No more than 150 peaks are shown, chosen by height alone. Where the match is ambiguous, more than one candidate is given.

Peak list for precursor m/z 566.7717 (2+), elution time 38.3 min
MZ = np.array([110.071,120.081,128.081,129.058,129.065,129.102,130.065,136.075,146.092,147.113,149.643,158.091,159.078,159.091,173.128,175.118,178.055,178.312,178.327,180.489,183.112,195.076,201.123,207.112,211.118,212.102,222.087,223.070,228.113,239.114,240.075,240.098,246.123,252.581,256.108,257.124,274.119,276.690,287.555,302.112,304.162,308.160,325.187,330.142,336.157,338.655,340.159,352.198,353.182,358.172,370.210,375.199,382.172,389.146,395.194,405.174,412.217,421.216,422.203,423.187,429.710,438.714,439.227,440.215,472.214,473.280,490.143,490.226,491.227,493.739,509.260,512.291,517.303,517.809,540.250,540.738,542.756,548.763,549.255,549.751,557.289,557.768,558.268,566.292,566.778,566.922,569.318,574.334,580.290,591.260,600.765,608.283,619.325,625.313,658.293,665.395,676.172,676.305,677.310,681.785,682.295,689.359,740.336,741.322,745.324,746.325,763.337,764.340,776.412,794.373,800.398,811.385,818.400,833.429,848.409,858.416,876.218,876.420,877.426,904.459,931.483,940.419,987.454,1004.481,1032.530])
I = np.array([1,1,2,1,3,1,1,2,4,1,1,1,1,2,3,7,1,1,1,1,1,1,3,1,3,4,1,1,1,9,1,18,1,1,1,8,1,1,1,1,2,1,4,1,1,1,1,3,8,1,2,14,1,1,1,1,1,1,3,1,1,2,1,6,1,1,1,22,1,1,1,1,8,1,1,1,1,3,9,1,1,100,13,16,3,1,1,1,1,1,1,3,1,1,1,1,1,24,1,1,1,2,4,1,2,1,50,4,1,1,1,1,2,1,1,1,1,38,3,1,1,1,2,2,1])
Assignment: QQLSWDAER (high, 99%)
Modifications: none | Molecular formula: C48H73N15O17 | Calculated monoisotopic mass: 1131.5309 Da | Mass error: -1.8 ppm | Bond coverage: 8 of 8 | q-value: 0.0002 | Precursor neutral mass: 1131.529 Da
Labelled peaks:
158.091: y1-NH3
159.091: immonium W
173.128: int. LS-CO
175.118: y1
183.112: int. LS-H2O
201.123: int. LS
239.114: b2-H2O
240.098: b2-NH3
246.123: int. SW-CO
256.108: int. SW-H2O
257.124: b2
274.119: int. SW
302.112: int. WD
304.162: y2
330.142: y5-NH3(2+)
338.655: y5(2+)
352.198: b3-H2O
353.182: b3-NH3
358.172: y3-NH3
370.210: b3
375.199: y3
382.172: y6(2+)
389.146: int. SWD
429.710: y7-H2O(2+)
438.714: y7(2+)
439.227: b4-H2O
440.215: b4-NH3
472.214: y4-H2O
490.226: y4
491.227: y4 13C
493.739: y8-H2O(2+)
557.768: precursor-H2O(2+)
558.268: precursor-H2O(2+) 13C
625.313: b5-H2O
658.293: y5-H2O
676.305: y5
677.310: y5 13C
740.336: b6-H2O
741.322: b6-NH3
745.324: y6-H2O
746.325: y6-H2O 13C
763.337: y6
764.340: y6 13C
858.416: y7-H2O
876.420: y7
877.426: y7 13C
940.419: b8-H2O
987.454: y8-NH3
1004.481: y8

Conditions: The study covers Yarrowia lipolytica and Rhodotorula toruloides. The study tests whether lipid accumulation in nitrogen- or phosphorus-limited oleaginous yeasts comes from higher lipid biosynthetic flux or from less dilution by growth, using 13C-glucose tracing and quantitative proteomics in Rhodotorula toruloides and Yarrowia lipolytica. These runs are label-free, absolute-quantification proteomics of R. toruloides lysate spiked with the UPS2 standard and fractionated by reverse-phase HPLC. Experimental condition: strain: IFO0880; material: cells; method: label-free data-dependent acquisition, Orbitrap Fusion Lumos. Digestion of the proteins employed trypsin. Precursor fragmentation: HCD.